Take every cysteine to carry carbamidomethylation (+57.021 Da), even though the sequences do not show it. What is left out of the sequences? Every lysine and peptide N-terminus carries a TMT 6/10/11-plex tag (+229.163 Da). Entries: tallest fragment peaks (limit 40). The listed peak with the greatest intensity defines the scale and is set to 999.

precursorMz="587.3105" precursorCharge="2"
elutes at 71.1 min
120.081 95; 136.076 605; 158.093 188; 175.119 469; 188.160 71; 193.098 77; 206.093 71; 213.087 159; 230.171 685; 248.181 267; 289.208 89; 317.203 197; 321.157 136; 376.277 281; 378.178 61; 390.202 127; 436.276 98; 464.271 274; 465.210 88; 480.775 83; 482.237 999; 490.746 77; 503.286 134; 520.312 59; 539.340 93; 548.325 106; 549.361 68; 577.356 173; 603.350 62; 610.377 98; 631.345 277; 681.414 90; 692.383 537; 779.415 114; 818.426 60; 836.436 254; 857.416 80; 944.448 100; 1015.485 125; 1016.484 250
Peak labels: 175.119: y1 +R, 482.237: y4 +SGY, 857.416: y7 +FLD, 317.203: b1 +S, 464.271: b2 +F, 577.356: b3 +L, 692.383: b4 +D, 779.415: b5 +S, 836.436: b6 +G, 158.093: y1-17, 321.157: y2-17, 378.178: y3-17, 465.210: y4-17, 818.426: b6-18, 289.208: a1, 436.276: a2, 549.361: a3, 120.081: immonium F, 136.076: immonium Y, 230.171: intact tag
Putative peptide: SFLDSGYR 0.99
PTMs: only the fixed ones; Chemical formula: C50[13C]4H81N12[15N]O16; Theoretical neutral mass: 1172.6029 Da; Cleavages seen: 7 of 7; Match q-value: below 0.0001; Species: Mus musculus; Measured neutral mass: 1172.606 Da; Order taken from the database: none

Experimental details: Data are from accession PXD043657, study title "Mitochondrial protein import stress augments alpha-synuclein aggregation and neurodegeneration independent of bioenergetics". The sample was obtained from Mus musculus. The enzyme used for digestion was trypsin. Tandem mass spectra were obtained on Orbitrap Fusion Lumos.